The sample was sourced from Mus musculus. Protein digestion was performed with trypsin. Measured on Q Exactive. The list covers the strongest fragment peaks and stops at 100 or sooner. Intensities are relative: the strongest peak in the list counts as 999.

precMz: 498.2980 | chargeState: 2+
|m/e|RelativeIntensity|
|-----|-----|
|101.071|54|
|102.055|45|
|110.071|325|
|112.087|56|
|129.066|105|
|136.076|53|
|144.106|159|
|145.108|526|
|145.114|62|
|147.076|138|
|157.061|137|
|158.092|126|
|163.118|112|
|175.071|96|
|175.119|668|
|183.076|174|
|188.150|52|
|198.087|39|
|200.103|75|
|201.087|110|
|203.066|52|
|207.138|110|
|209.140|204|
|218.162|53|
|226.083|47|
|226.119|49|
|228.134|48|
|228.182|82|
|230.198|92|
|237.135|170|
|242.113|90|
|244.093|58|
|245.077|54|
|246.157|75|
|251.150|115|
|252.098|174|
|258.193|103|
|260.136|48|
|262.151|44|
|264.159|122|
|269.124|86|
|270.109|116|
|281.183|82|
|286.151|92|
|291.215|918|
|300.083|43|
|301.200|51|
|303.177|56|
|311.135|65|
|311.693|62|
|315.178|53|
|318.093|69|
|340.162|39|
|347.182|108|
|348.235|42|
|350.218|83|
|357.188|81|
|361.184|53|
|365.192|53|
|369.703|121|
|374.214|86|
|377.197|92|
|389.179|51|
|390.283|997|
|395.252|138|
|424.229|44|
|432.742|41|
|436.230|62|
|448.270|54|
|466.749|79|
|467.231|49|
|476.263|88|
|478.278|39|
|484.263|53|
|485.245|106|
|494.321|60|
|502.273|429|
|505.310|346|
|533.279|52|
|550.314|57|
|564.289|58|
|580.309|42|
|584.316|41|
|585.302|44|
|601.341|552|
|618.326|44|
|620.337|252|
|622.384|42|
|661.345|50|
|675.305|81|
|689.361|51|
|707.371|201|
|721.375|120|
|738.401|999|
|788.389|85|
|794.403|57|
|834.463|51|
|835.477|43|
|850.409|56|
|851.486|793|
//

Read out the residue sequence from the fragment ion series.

Precursor m/z 498.2980, charge 2+, neutral mass 994.581 Da.

Take water plus a proton (19.018) as the start and read the y series from the C-terminus:
y1 175.119: +156.101 = R
y2 303.177: +128.058 = Q
y3 374.214: +71.037 = A
y4 502.273: +128.059 = Q
y5 601.341: +99.068 = V
y6 738.401: +137.060 = H
From the last y ion to the intact peptide (MH+): 257.19 = L/I with the terminal +144.10

b series, N-terminal residue first, counted from a proton (1.007):
b1 258.193: +257.186 = L/I with the terminal +144.10
b2 395.252: +137.059 = H
b3 494.321: +99.069 = V
b4 622.384: +128.063 = Q
Delta (MH+ - H2O - last b): 355.19 = a gap, left open

Calculated mass 994.579 Da; matched peptide [iTRAQ4plex]-IHVQAQR. Note that the steps do not separate L from I.

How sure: almost certain
Interpreted peaks: 101.071 [imm. Q], 110.071 [imm. H], 112.087 [imm. R-NH3], 145.108 [whole tag], 158.092 [y1-NH3], 175.119 [y1], 230.198 [a1], 258.193 [b1], 286.151 [y2-NH3], 303.177 [y2], 311.693 [b4 2+], 357.188 [y3-NH3], 365.192 [int HVQ], 369.703 [y6 2+], 374.214 [y3], 395.252 [b2], 436.230 [int HVQA], 484.263 [y4-H2O], 485.245 [y4-NH3], 494.321 [b3], 502.273 [y4], 584.316 [y5-NH3], 601.341 [y5], 622.384 [b4], 721.375 [y6-NH3], 738.401 [y6]